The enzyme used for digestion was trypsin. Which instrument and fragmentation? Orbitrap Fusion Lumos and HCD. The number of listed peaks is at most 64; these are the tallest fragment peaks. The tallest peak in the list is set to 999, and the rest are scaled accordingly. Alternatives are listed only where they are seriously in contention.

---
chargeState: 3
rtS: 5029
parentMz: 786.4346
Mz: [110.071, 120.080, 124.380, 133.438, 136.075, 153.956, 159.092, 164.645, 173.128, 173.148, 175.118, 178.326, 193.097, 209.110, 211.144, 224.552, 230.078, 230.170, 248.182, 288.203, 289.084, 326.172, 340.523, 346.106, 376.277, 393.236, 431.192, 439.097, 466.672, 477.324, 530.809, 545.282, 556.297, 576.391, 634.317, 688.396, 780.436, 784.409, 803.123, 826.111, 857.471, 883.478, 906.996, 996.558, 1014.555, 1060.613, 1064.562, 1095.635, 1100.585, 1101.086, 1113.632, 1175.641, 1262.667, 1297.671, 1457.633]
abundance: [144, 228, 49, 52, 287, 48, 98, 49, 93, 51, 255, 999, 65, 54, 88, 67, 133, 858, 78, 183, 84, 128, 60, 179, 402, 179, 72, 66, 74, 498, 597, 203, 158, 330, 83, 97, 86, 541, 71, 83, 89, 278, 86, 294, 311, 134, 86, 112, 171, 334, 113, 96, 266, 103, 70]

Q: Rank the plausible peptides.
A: [TMT6plex]-YYLDVLVSDASK[TMT6plex]PSWR
Est. probability: 99%

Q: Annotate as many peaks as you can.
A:
136.08,imm Y
159.09,imm W
175.12,y(1)
230.17,whole tag
393.24,b(1)
530.81,y(7) 2+
545.28,y(4)
556.30,b(2)
780.44,parent-H2O 3+
784.41,b(4)
883.48,b(5)
907.00,b(12) 2+
996.56,b(6)
1060.61,y(7)
1095.64,b(7)
1175.64,y(8)
1262.67,y(9)
1297.67,b(9)

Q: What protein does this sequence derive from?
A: tRNA (guanine(10)-N(2))-methyltransferase TRMT11 (TRMT11, Q7Z4G4), residues 282 to 297.

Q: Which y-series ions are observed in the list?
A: y1, y4, y7, y8 and y9.